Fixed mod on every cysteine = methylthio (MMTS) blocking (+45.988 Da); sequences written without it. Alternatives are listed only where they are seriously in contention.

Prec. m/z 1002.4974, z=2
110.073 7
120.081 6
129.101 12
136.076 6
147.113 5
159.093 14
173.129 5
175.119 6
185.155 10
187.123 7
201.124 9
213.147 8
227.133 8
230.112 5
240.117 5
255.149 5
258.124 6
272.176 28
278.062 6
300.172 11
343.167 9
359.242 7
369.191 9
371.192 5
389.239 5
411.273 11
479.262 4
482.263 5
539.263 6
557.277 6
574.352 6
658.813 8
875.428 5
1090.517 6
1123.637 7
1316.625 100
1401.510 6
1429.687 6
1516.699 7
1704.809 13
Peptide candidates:
  WISTSIPESQWQSDLAR 0.90
Elemental formula: C89H134N24O29; Explained intensity: 58%; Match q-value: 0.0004; Organism: Gallus gallus; Precursor neutral mass: 2002.980 Da
Assigned peaks: 159.09 is imm W, 173.13 is internal IS-CO, 175.12 is y1, 201.12 is internal IS, 272.18 is a2, 300.17 is b2, 359.24 is y3, 369.19 is b3-H2O, 557.28 is b5-H2O, 658.81 is y11²⁺, 875.43 is y7, 1090.52 is y9, 1316.63 is y11, 1429.69 is y12, 1704.81 is y15

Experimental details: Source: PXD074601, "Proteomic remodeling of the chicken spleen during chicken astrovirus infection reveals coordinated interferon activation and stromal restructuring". The sample originates from Gallus gallus. Conditions of this sample: strain: specific-pathogen-free White Leghorn; material: spleen; time: 4 days post-infection. Proteolysis was carried out with trypsin. The peptides were measured on Q Exactive.